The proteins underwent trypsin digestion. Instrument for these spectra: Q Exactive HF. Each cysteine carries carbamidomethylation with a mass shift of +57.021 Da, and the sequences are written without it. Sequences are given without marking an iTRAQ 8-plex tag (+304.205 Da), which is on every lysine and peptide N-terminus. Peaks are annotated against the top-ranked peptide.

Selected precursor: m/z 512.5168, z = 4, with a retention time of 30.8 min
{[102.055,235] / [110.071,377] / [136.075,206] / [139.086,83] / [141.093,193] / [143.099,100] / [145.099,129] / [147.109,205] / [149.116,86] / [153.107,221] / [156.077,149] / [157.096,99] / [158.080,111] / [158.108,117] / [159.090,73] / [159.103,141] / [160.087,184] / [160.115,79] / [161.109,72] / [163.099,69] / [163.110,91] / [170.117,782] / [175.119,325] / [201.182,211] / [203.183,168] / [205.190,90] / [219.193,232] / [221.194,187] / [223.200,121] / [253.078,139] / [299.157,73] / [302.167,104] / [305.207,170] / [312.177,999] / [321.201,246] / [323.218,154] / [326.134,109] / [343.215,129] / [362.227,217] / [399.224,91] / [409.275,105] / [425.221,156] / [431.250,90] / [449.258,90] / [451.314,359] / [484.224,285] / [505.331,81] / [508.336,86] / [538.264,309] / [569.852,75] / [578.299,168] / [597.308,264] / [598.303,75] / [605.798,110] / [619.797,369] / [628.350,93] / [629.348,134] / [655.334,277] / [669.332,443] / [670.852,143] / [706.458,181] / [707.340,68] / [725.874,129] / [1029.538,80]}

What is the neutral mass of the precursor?
2046.038 Da, where the mass equals 4 times (m/z − 1.00728).

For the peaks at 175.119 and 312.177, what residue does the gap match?
A residue mass of 137.059, that of histidine (H), matches the observed gap of 137.058.

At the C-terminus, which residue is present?
Arginine, written R.

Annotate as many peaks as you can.
175.119 y(1) +R
312.177 y(2) +H
484.224 y(4) +GN(+0.98)
597.308 y(5) +L
299.157 y(5)(2+)
670.852 y(11)(2+)
362.227 b(1) +G
449.258 b(2) +S
578.299 b(3) +E
707.340 b(4) +E
538.264 b(7)(2+) +PDR
619.797 b(8)(2+) +Y
669.332 b(9)(2+) +V
725.874 b(10)(2+) +I
431.250 b(2)-H2O
399.224 int ILGN(+0.98)
102.055 Imm-E
110.071 Imm-H
136.075 Imm-Y

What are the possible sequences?
GSEEPDRYVILGN(+0.98)HR
Estimated probability: 0.98

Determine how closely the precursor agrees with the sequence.
We calculate m/z 512.5182, so the error is -2.7 ppm.